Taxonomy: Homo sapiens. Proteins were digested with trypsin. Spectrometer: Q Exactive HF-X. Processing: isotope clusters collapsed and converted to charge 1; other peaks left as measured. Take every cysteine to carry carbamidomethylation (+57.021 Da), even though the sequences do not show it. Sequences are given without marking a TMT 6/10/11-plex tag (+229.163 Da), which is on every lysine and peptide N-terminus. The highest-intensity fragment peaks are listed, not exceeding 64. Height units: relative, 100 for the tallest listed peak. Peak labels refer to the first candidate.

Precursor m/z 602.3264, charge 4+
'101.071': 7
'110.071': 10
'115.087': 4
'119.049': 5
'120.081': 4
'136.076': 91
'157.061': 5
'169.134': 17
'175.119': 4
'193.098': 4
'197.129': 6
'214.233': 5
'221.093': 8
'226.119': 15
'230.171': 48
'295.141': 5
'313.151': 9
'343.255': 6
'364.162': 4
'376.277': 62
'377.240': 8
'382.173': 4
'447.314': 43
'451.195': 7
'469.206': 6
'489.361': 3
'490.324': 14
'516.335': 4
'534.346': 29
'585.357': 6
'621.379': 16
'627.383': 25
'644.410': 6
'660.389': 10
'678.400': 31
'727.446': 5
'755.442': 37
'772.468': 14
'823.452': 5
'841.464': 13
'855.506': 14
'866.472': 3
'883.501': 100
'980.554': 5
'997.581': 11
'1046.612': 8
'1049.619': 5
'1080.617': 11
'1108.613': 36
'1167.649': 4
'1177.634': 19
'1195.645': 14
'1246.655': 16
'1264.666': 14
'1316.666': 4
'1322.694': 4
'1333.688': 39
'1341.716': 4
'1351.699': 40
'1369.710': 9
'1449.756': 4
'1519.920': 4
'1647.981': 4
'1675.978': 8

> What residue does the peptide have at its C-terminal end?
Lysine, symbol K.

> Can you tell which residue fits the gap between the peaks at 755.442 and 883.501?
The difference is 128.059, which corresponds to glutamine (Q), residue mass 128.059.

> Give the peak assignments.
* 883.50 = b5
* 136.08 = immonium Y
* 376.28 = y1
* 230.17 = cleaved tag
* 447.31 = y2
* 1351.70 = b10-18
* 755.44 = b4
* 1108.61 = b7
* 678.40 = y5
* 534.35 = y3
* 627.38 = b3
* 1177.63 = b8-18
* 169.13 = internal-PV-28
* 621.38 = y4
* 226.12 = internal-QP
* 1195.65 = b8
* 1264.67 = b9-18
* 855.51 = a5
* 490.32 = b2
* 841.46 = y6
* 1080.62 = a7
* 110.07 = immonium H
* 660.39 = y5-18
* 1369.71 = b10
* 313.15 = internal-PQS
* 221.09 = internal-YG
* 377.24 = b1
* 101.07 = immonium Q
* 197.13 = internal-PV
* 980.55 = b6
* 727.45 = a4
* 295.14 = internal-PQS-18
* 823.45 = y6-18
* 1341.72 = a10
* 516.34 = y3-18
* 1167.65 = a8
* 193.10 = internal-YG-28
* 120.08 = immonium F
* 866.47 = b5-17

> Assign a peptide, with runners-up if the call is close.
* FIHQQPQSSSPVYGSSAK, probability 99%

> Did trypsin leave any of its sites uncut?
The peptide contains none.